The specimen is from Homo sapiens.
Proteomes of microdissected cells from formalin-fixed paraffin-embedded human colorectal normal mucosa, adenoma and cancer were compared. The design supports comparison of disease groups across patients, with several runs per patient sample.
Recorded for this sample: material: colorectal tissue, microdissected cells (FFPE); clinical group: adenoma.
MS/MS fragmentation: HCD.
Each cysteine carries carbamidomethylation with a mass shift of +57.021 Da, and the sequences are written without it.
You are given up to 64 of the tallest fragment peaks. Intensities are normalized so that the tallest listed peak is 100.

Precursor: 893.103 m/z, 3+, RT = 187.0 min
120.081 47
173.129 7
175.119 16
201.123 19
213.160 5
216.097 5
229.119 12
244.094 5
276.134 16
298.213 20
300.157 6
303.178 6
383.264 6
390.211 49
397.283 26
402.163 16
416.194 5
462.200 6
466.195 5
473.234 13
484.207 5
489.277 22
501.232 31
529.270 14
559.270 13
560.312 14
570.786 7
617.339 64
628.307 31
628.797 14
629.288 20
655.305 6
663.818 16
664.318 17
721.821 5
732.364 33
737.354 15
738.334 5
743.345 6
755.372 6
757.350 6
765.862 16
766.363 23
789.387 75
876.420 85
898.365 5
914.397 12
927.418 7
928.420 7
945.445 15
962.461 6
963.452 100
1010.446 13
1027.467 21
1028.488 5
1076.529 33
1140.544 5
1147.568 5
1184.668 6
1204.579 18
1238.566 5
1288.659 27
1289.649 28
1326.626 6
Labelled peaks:
y1 175.119
y2 303.178
y3 390.211
y4 489.277
y5 560.312
y6 617.339
y7 732.364
y8 789.387
y9 876.420
y10 963.452
y11 1076.529
y12 1147.568
y13 1204.579
b4 402.163
b5 501.232
b6 629.288
b9 914.397
b10 1027.467
b13 1326.626
y10-H2O 945.445
b5-NH3 484.207
b10-NH3 1010.446
b12-NH3 1238.566
a5 473.234
internal LS-CO 173.129
internal LS 201.123
internal SQ 216.097
internal ID 229.119
internal DQ 244.094
internal AFG 276.134
internal IDA 300.157
Imm-F 120.081
Proposed sequence: ASDQVQNNGLIDAFGALSSGN[+0.9840]GAVSQR [secure, 99%]
Modifications: deamidation on N21
Formula: C110H177N35O43
Monoisotopic mass: 2676.2739 Da
From protein: Calcium-activated chloride channel regulator 1 (CLCA1, A8K7I4)
Precursor neutral mass: 2676.287 Da
Residues the ladder does not order: A1-Q4, N7-G9, I11-A13